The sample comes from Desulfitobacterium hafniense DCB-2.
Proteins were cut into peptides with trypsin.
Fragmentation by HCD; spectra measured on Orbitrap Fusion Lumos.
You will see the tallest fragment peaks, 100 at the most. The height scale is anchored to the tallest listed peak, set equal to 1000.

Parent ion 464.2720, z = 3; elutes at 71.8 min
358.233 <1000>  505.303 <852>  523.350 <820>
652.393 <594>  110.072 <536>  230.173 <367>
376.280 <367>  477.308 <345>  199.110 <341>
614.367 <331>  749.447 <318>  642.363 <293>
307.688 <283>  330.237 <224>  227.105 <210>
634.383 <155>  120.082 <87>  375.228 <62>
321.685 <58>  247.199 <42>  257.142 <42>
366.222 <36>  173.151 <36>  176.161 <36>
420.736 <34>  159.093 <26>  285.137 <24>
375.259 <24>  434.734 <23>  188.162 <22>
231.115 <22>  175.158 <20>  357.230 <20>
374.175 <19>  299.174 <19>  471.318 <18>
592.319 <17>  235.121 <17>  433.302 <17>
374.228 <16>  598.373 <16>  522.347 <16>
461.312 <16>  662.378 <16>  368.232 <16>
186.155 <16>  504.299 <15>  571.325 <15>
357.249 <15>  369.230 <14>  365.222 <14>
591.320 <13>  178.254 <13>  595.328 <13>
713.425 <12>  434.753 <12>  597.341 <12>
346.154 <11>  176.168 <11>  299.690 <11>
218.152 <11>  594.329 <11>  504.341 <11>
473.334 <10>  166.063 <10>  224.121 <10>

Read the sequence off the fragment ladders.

The precursor at m/z 464.2720, charge 3+, has a neutral mass of 1389.794 Da.

The y ladder begins at 19.018 (water plus a proton) and is read from the C-terminus:
y1 376.280: +357.262 = K(+229.16)
y2 523.350: +147.070 = F
y3 652.393: +129.043 = E
y4 749.447: +97.054 = P
Going from the last y ion to the whole peptide (MH+): 641.35 = an unread stretch

Stepping through the b ions from the N-terminus, beginning from a proton (1.007):
b1 358.233: +357.226 = Q with the terminal +229.16
b2 505.303: +147.070 = F
b3 642.363: +137.060 = H

The spectrum matches [TMT6plex]-QFHPEFK[TMT6plex], whose calculated mass is 1389.781 Da.

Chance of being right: 99%
Peak annotations:
ion	m/z
y1	376.280
y2	523.350
y3	652.393
y4	749.447
y4^2	375.228
b1	358.233
b2	505.303
b3	642.363
b3^2	321.685
b5^2	434.734
y3-H2O	634.383
y4-H2O^2	366.222
y5-H2O^2	434.753
a1	330.237
a2	477.308
a3	614.367
int. PE-CO	199.110
int. PE	227.105
int. HP	235.121
int. FH-CO	257.142
int. FH	285.137
int. PEF	374.175
immonium H	110.072
immonium F	120.082
intact tag	230.173